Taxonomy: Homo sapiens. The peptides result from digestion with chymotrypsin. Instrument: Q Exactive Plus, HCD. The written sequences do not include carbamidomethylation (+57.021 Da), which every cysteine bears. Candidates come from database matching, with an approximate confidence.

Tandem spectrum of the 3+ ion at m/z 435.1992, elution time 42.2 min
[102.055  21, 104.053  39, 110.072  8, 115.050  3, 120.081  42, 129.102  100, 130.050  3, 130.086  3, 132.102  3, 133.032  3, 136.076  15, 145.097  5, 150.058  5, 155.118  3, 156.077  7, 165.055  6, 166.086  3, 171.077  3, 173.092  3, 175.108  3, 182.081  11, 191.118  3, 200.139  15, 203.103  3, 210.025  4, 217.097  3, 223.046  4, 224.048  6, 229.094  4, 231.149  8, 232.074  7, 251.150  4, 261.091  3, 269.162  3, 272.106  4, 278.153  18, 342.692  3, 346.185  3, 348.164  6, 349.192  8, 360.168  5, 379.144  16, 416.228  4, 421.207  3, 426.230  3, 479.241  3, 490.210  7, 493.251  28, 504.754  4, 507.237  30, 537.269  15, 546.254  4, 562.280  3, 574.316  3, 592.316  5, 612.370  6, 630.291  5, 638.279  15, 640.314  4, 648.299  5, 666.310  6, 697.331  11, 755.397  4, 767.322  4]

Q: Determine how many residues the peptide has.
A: A total of 11 residues.

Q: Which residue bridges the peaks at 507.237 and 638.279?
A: Peak-to-peak difference 131.042; matches methionine (M), residue mass 131.040.

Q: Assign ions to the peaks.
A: 150.058 = y1 +M; 278.153 = y2 +K; 349.192 = y3 +A; 537.269 = y5 +TS; 666.310 = y6 +E; 360.168 = b3 +KCA; 507.237 = b4 +F; 638.279 = b5 +M; 767.322 = b6 +E; 648.299 = y6-18; 272.106 = b2-17; 490.210 = b4-17; 479.241 = a4; 379.144 = internal CAF; 102.055 = imm E; 104.053 = imm M; 120.081 = imm F

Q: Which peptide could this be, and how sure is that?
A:
- KCAFMETSAKM (prob. 0.99)